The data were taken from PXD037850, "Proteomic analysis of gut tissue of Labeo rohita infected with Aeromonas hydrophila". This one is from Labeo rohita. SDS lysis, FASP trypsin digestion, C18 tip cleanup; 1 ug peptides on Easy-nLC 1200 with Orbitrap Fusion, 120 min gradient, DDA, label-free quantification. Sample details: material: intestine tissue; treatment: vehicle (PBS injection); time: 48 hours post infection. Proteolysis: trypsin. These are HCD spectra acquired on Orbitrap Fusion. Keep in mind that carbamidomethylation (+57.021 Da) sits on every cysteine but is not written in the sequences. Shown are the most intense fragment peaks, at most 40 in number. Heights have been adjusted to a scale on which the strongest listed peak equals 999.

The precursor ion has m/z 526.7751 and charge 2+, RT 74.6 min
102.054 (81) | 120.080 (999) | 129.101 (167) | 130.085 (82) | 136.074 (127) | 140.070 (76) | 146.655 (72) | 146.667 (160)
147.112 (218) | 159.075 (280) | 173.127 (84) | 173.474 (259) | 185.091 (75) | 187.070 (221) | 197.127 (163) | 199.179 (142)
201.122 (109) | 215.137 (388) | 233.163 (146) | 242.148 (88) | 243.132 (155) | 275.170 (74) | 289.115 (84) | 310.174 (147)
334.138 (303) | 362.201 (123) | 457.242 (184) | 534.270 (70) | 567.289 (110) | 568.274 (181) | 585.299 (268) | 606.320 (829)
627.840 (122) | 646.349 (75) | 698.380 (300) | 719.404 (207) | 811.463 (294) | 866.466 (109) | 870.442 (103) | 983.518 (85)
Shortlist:
  DAFLPFSAGK (confidence 99%)
Modifications: none
Molecular formula: C50H73N11O14
Theoretical neutral mass: 1051.5338 Da
Error: +1.7 ppm
Share of listed intensity explained: 47%
Backbone bonds with an ion: 6 of 9
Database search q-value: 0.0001
From protein: Cytochrome P450 2J2-like protein (ROHU_022302, A0A498MRP4)
Taxon: Labeo rohita
Matched peaks:
F immonium 120.08
y1-18 129.10
y1-17 130.09
y1 147.11
a2 159.08
b2 187.07
y3 275.17
b3 334.14
y4 362.20
y6 606.32
y7 719.40
y8 866.47
Probably co-isolated: ELLIQFYK [z=2] - b2 243.13, y2 310.17, y3 457.24, y4 585.30, y5 698.38, y6 811.46